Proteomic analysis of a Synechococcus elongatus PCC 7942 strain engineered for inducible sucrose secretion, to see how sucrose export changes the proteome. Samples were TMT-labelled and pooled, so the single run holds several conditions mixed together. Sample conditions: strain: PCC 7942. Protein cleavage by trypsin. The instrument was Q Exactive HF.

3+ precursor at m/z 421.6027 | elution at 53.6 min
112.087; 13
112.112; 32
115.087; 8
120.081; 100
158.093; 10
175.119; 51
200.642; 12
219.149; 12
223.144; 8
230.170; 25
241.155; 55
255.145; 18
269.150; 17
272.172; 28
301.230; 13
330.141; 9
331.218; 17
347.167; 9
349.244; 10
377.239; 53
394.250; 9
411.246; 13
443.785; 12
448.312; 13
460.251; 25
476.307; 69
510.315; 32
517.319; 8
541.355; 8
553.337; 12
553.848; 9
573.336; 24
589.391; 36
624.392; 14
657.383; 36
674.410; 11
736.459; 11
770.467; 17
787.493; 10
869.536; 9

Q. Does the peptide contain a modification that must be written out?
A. Yes, the peptide has a TMT 6/10/11-plex tag on the N-terminus.

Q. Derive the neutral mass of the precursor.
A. 1261.786 Da, obtained as 3 × (m/z − 1.00728).

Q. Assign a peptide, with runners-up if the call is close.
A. (+229.16)-FVLFVRPR (very strong)

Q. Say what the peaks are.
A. 112.09 is immonium R-NH3, 120.08 is immonium F, 158.09 is y1-NH3, 175.12 is y1, 230.17 is whole tag, 255.15 is y2-NH3, 272.17 is y2, 349.24 is a1, 377.24 is b1, 394.25 is y6 2+, 411.25 is y3-NH3, 443.79 is y7 2+, 448.31 is a2, 476.31 is b2, 510.32 is y4-NH3, 589.39 is b3, 657.38 is y5-NH3, 674.41 is y5, 736.46 is b4, 770.47 is y6-NH3, 787.49 is y6, 869.54 is y7-NH3